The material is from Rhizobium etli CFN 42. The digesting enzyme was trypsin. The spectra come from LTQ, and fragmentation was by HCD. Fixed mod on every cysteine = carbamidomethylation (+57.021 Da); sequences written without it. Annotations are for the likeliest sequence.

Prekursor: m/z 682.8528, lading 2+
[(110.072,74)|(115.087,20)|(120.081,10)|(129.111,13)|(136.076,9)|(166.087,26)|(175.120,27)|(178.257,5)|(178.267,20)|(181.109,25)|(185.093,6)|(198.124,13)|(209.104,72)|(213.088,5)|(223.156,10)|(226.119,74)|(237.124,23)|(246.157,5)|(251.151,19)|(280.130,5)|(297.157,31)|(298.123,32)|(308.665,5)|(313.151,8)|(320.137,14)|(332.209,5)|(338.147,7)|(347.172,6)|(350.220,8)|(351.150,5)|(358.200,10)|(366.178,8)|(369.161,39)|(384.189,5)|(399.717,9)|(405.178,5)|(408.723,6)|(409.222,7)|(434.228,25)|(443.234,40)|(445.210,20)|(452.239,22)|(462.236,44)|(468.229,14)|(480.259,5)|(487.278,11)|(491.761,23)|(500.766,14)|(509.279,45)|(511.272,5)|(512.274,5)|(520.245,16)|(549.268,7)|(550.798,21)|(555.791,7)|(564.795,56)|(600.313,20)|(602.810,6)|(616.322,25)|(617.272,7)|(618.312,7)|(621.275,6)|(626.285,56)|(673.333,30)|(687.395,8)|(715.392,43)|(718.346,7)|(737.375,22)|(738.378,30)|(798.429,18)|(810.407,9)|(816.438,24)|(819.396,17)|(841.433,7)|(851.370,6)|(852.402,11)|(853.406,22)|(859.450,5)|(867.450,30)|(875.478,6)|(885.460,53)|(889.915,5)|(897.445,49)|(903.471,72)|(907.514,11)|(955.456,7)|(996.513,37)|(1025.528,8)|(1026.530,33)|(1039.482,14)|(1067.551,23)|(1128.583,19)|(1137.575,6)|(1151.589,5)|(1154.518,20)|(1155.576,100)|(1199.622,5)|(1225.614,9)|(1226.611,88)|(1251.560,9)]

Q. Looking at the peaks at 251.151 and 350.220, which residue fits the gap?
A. Here the gap is 99.069, a match for valine (V) with its residue mass of 99.068.

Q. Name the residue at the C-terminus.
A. F = phenylalanine.

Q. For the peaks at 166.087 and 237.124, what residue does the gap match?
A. The peaks are 71.037 apart, matching alanine (A) with residue mass 71.037.

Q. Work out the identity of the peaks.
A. 166.087 = y1 +F, 237.124 = y2 +A, 462.236 = y4 +PQ, 549.268 = y5 +S, 251.151 = b2 +HL, 350.220 = b3 +V, 487.278 = b4 +H, 616.322 = b5 +E, 715.392 = b6 +V, 358.200 = b6^2, 816.438 = b7 +T, 408.723 = b7^2, 903.471 = b8 +S, 452.239 = b8^2, 500.766 = b9^2 +P, 1128.583 = b10 +Q, 564.795 = b10^2, 1199.622 = b11 +A, 600.313 = b11^2, 347.172 = y3-H2O, 445.210 = y4-NH3, 332.209 = b3-H2O, 798.429 = b7-H2O, 399.717 = b7-H2O^2, 885.460 = b8-H2O, 443.234 = b8-H2O^2, 491.761 = b9-H2O^2, 555.791 = b10-H2O^2, 223.156 = a2, 687.395 = a6, 875.478 = a8, 297.157 = internal-PQA, 313.151 = internal-SPQ, 366.178 = internal-VHE, 384.189 = internal-SPQA, 110.072 = imm(H), 120.081 = imm(F)

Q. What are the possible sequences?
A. {"HLVHEVTSPQAF": 0.99}

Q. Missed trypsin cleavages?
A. None present.